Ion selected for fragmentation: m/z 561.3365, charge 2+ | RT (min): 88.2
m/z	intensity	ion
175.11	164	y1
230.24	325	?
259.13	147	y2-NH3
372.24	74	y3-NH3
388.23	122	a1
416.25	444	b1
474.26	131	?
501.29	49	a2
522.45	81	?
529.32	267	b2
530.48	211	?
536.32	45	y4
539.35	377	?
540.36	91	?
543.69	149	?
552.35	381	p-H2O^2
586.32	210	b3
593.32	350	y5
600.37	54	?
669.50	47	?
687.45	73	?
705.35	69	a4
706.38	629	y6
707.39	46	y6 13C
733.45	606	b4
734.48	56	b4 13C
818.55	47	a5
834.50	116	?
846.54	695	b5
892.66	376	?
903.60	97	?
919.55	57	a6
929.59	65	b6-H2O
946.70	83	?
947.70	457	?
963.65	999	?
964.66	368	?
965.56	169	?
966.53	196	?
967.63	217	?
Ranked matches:
#1 [TMT6plex]-WIGFLTR	firm
Mods: a TMT 6/10/11-plex tag on the N-terminus | Molecular formula: C52[13C]4H85N12[15N]O11 | Intensity explained: 50% | Backbone bonds with an ion: 6 of 6 | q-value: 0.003 | Protein's organism: Homo sapiens | Observed mass: 1120.658 Da | Peptide ends: one end was not made by the enzyme

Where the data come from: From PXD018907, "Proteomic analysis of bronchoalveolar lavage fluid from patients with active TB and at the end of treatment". The sample was obtained from Homo sapiens. Conditions of this sample: material: bronchoalveolar lavage fluid supernatant; mixed groups: active TB pretreatment and end of treatment in one TMT set; extract: albumin and IgG depleted, C18 StageTip fractionated peptides; fraction: fraction 9. Proteins were cut into peptides with trypsin. For these measurements the instrument was Orbitrap Fusion Lumos and fragmentation was done by CID. MS2 resolution: low (0.5 m/z tolerance).